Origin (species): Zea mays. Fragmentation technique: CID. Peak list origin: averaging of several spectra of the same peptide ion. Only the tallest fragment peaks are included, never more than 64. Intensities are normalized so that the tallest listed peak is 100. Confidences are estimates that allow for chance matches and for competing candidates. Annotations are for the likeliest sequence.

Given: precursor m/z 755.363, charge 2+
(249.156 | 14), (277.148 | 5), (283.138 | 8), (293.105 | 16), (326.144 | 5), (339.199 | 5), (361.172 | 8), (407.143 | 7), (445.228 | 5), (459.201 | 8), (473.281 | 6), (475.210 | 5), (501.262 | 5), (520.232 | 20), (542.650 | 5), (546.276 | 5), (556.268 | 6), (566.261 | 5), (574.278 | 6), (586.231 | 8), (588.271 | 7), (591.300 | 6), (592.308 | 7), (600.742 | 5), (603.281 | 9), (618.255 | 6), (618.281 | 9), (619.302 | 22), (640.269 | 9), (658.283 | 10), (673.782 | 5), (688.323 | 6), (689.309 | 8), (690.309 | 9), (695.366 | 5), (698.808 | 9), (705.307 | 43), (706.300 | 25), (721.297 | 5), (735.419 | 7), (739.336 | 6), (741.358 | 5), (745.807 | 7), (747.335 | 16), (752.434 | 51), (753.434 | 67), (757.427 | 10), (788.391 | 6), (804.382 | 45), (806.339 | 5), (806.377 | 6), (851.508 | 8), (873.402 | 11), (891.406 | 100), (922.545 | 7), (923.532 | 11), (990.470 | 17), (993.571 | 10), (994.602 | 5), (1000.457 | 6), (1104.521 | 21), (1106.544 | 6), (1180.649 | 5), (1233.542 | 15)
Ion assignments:
618.28: y5
705.31: y6
804.38: y7
891.41: y8
990.47: y9
1104.52: y10
1233.54: y11
698.81: y12(2+)
277.15: b2
520.23: b4
619.30: b5
873.40: y8-H2O
690.31: y12-NH3(2+)
688.32: b6-H2O
689.31: b6-NH3
788.39: b7-NH3
249.16: a2
591.30: a5
293.11: internal YE
706.30: y6 isotope
Candidate peptides:
#1 LYENVSVSDNDVR, 99%
PTMs: none | Formula: C63H100N18O25 | Matched intensity: 50% | Bonds covered: 8 of 12